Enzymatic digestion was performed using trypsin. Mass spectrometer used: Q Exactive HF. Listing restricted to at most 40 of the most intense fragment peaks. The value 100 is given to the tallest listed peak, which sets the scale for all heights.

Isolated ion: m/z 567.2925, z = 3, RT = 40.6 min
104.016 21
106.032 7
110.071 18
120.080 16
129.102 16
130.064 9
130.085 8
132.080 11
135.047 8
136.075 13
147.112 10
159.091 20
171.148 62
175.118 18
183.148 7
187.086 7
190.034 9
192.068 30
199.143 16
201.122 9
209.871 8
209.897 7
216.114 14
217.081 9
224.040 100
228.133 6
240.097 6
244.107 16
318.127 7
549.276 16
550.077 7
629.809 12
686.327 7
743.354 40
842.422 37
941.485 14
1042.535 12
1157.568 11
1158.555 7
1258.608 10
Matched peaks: 175.12 y(1), 549.28 y(4), 686.33 y(5), 743.35 y(6), 842.42 y(7), 941.49 y(8), 1042.54 y(9), 1157.57 y(10), 1258.61 y(11), 629.81 y(11)++, 199.14 b(2), 171.15 a(2), 201.12 internal TV, 216.11 internal GW-CO, 217.08 internal TD, 244.11 internal GW, 318.13 internal TDT, 110.07 immonium H, 159.09 immonium W
Sequence: VVGWTDTVVGHSWTR - almost certain
Modified residues: none
Elemental formula: C77H114N22O22
Calculated monoisotopic mass: 1698.8478 Da
Intensity explained: 53%
Precursor neutral mass: 1698.856 Da
Residues whose order the peaks leave open: G3-W4, S12-T14